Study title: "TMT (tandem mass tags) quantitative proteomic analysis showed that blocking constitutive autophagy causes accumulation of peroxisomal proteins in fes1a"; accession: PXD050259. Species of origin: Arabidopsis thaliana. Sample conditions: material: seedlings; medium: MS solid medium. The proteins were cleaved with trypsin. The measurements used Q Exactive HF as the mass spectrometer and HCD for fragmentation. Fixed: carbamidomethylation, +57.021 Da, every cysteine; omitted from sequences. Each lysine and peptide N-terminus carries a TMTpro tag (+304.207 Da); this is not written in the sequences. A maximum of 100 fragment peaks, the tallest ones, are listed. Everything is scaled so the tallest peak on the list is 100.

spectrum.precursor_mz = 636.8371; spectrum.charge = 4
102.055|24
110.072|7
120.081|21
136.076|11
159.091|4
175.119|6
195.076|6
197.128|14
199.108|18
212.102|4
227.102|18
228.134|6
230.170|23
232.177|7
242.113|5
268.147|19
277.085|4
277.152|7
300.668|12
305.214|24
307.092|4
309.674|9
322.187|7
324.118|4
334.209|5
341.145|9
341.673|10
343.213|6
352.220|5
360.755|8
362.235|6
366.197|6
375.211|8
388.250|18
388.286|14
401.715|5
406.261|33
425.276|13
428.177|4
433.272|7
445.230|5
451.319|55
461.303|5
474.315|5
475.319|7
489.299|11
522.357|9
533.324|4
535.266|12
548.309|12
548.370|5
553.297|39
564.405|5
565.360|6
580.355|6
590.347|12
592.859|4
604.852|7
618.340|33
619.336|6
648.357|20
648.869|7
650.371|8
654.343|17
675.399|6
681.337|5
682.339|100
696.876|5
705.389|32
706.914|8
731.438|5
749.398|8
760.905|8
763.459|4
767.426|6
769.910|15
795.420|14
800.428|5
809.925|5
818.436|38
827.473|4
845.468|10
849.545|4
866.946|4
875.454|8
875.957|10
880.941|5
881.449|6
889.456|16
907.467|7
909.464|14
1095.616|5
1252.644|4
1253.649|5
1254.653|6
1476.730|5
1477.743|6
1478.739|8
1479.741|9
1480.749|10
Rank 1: TM[Oxidation]EINPENSIMDELRK
Match confidence: almost certain
Elemental formula: C95[13C]14H184N24[15N]4O36S2
Calculated monoisotopic mass: 2543.3221 Da
Precursor mass error: -1.1 ppm
Bonds covered: 12 of 15
Measured neutral mass: 2543.319 Da
Order taken from the database: N8-S9, M11-D12, L14-R15
Annotated peaks: y1 = 451.319 | y3++ = 360.755 | y4 = 849.545 | y4++ = 425.276 | y6 = 1095.616 | y6++ = 548.309 | y7++ = 604.852 | y9++ = 705.389 | y10++ = 769.910 | y11++ = 818.436 | y12++ = 875.454 | b1 = 406.261 | b2 = 553.297 | b3 = 682.339 | b4 = 795.420 | b5 = 909.464 | y9-NH3++ = 696.876 | y10-H2O++ = 760.905 | y11-NH3++ = 809.925 | y12-NH3++ = 866.946 | b2-CH4SO = 489.299 | b3-CH4SO = 618.340 | b5-CH4SO = 845.468 | a3 = 654.343 | a4 = 767.426 | int. PE-CO = 199.108 | int. NP = 212.102 | int. PE = 227.102 | int. IN = 228.134 | int. M[Oxidation]E = 277.085 | int. NPE = 341.145 | int. PENS = 428.177 | immonium E = 102.055 | whole tag = 305.214 | y12++ iso1 = 875.957